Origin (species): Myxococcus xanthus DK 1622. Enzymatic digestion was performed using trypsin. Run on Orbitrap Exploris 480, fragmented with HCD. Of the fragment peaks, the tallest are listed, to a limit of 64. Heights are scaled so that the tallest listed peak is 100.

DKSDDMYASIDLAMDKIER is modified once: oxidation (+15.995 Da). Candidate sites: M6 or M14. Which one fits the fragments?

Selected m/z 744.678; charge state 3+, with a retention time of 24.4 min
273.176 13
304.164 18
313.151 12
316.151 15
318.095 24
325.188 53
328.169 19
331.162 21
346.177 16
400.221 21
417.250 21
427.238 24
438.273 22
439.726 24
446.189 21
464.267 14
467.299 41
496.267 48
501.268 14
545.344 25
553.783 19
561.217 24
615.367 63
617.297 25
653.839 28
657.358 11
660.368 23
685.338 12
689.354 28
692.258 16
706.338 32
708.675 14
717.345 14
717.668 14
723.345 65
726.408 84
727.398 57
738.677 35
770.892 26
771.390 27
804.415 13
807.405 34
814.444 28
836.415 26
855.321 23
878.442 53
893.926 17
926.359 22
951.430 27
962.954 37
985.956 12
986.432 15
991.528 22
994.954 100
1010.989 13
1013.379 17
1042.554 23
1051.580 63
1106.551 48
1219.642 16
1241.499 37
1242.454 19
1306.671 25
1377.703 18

Modification at M14 explains y8^2+ at 496.267, y7 at 878.442 and y9 at 1106.551; modification at M6 does not. The modified residue is M14: DKSDDMYASIDLAM[Oxidation]DKIER.

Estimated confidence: secure, 99%
Fragment assignments:
273.176,y4^2+
304.164,y2
313.151,b3-18
316.151,internal SID
318.095,internal SDD
331.162,b3
400.221,y3-17
417.250,y3
439.726,y7^2+
446.189,b4
464.267,y8-64^2+
496.267,y8^2+
545.344,y4
553.783,y9^2+
561.217,b5
653.839,y11^2+
657.358,y12-64^2+
660.368,y5
689.354,y12^2+
692.258,b6
706.338,y18^3+
723.345,p-64^3+
738.677,p-18^3+
770.892,y13^2+
771.390,y13^2+ 13C
804.415,y14-64^2+
807.405,y6
814.444,y7-64
836.415,y14^2+
855.321,b7
878.442,y7
893.926,y15^2+
926.359,b8
951.430,y16^2+
962.954,y17-64^2+
985.956,y17-18^2+
986.432,y17-17^2+
991.528,y8
994.954,y17^2+
1013.379,b9
1042.554,y9-64
1106.551,y9
1219.642,y10
1241.499,b11
1306.671,y11
1377.703,y12